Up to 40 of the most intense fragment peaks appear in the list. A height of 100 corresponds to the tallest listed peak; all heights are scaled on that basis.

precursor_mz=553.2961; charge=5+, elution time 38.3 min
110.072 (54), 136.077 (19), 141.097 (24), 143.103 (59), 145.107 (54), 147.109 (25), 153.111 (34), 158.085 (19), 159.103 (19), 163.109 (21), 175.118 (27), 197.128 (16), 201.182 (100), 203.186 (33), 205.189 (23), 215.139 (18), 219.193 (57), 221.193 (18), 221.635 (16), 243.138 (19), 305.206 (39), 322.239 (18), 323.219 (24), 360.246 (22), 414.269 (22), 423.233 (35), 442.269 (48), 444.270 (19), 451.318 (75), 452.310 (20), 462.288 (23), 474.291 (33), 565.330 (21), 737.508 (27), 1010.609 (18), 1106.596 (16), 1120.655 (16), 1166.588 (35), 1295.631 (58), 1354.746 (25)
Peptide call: [+304.2054]-K[+304.2054]GESQTDIEITREEDFTR, probability 90%
Modified residues: an iTRAQ 8-plex tag on the N-terminus and an iTRAQ 8-plex tag on K1
Calculated monoisotopic mass: 2761.4344 Da
Precursor error: +3.5 ppm
Cleavages seen: 8 of 17
Source protein: T-complex protein 1 subunit gamma (CCT3, P49368)
Protein positions: 249-266
Measured neutral mass: 2761.444 Da
Interpreted peaks: 1295.631 is y10+, 1166.588 is y9+, 423.233 is y3+, 175.118 is y1+, 737.508 is b1+, 1354.746 is b7+, 462.288 is b3++, 1010.609 is b4+, 1120.655 is b5-H2O+

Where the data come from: The sample material stems from Homo sapiens. The sample: strain: Calu-3; material: cells. Cleavage enzyme: trypsin. Instrument for these spectra: TripleTOF 5600.